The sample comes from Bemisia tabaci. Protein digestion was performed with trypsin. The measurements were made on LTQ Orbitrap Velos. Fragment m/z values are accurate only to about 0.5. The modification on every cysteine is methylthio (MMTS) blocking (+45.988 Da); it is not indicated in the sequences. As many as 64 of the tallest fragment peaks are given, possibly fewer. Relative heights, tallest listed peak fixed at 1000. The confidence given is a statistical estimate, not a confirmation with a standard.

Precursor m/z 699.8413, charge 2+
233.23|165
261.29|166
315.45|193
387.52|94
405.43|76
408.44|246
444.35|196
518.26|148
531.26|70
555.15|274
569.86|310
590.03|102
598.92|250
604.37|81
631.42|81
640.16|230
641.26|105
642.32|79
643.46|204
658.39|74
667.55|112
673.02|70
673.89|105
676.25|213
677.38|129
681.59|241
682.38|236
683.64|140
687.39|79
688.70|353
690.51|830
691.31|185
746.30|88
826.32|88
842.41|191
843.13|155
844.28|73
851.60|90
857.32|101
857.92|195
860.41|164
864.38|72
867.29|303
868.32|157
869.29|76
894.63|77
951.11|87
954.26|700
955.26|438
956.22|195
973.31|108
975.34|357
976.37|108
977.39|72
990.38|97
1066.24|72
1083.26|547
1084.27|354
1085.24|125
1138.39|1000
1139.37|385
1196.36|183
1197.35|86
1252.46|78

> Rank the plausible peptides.
LFYDNDILEEK
ID confidence: almost certain

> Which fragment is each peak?
405.43 y3, 518.26 y4, 631.42 y5, 746.30 y6, 860.41 y7, 975.34 y8, 1138.39 y9, 569.86 y9^2, 643.46 y10^2, 261.29 b2, 1252.46 b10, 842.41 y7-H2O, 864.38 b7-NH3, 233.23 a2, 690.51 parent-H2O^2, 976.37 y8 13C, 1139.37 y9 13C

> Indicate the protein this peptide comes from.
Eukaryotic translation initiation factor 5 (BEMITA_LOCUS11206, A0A9P0AL10), residues 344 to 354.

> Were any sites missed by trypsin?
None present.